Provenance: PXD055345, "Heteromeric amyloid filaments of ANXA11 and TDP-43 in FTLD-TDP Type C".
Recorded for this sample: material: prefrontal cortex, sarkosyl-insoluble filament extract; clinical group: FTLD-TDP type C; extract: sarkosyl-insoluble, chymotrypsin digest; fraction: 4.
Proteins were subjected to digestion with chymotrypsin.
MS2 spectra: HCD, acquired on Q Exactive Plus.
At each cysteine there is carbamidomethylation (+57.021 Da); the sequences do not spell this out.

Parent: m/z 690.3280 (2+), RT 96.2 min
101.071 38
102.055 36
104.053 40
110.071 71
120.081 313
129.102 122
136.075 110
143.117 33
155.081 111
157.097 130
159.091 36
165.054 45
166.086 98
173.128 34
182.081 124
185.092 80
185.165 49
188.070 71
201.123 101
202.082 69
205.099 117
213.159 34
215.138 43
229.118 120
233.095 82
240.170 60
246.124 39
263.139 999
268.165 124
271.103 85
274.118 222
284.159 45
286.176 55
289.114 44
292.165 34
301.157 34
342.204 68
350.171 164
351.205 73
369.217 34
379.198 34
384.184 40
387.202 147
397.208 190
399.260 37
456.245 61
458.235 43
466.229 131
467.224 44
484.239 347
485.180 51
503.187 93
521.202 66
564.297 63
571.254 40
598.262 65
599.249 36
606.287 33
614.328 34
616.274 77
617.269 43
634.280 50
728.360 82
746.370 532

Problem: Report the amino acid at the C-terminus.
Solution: That is phenylalanine (F).

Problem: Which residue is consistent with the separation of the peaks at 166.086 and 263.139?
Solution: The spacing of 97.053 matches proline (P), whose residue mass is 97.053.

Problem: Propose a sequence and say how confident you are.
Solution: TMSNSIPGIESPF
Chance of being right: 99%

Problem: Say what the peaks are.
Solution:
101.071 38 ?
102.055 36 imm. E
104.053 40 imm. M
110.071 71 ?
120.081 313 imm. F
129.102 122 ?
136.075 110 ?
143.117 33 ?
155.081 111 internal PG
157.097 130 internal SP-CO
159.091 36 ?
165.054 45 ?
166.086 98 y1
173.128 34 internal SI-CO
182.081 124 ?
185.092 80 internal SP
185.165 49 ?
188.070 71 ?
201.123 101 internal SI
202.082 69 internal SN
205.099 117 a2
213.159 34 ?
215.138 43 ?
229.118 120 ?
233.095 82 b2
240.170 60 ?
246.124 39 ?
263.139 999 y2
268.165 124 internal IPG
271.103 85 internal SNS-H2O
274.118 222 ?
284.159 45 ?
286.176 55 ?
289.114 44 internal SNS
292.165 34 ?
301.157 34 ?
342.204 68 ?
350.171 164 y3
351.205 73 ?
369.217 34 ?
379.198 34 ?
384.184 40 ?
387.202 147 ?
397.208 190 internal PGIE
399.260 37 ?
456.245 61 ?
458.235 43 ?
466.229 131 ?
467.224 44 ?
484.239 347 internal PGIES
485.180 51 ?
503.187 93 b5-H2O
521.202 66 b5
564.297 63 ?
571.254 40 ?
598.262 65 ?
599.249 36 ?
606.287 33 a6
614.328 34 ?
616.274 77 b6-H2O
617.269 43 ?
634.280 50 b6
728.360 82 y7-H2O
746.370 532 y7

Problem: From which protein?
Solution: X-ray repair cross-complementing protein 5 (XRCC5, P13010), residues 19 to 31.

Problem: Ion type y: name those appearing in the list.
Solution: y1, y2, y3 and y7.

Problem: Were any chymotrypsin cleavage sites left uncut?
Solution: None were missed.